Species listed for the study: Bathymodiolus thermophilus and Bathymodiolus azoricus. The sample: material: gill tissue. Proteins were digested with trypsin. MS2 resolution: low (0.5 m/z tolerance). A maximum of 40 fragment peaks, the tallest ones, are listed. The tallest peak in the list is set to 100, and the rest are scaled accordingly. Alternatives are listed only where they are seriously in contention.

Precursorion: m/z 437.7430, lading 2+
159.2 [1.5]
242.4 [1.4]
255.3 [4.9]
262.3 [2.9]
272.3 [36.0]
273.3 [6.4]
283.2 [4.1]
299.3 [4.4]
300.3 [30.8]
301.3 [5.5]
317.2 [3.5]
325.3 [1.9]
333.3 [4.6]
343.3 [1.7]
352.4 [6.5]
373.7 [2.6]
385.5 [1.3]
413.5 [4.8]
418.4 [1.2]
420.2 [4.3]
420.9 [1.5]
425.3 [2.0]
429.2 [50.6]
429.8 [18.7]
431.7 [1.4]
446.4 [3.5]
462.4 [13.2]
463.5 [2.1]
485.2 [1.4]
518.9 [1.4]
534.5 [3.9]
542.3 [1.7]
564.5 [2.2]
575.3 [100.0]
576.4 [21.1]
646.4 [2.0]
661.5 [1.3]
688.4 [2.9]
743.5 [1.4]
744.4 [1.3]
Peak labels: y2+ at 262.3; y3+ at 333.3; y4+ at 462.4; y5+ at 575.3; y6+ at 688.4; b2+ at 300.3; b3+ at 413.5; a2+ at 272.3; prec-H2O++ at 429.2; y4+ isotope at 463.5; y5+ isotope at 576.4
Match: WIIEASR
Conf.: 95%
Alternative assignments: none
Modifications: none
Precursor mass error: +0.7 ppm
Backbone bonds with an ion: 5 of 6
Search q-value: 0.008
Measured neutral mass: 873.471 Da
Order taken from the database: S6-R7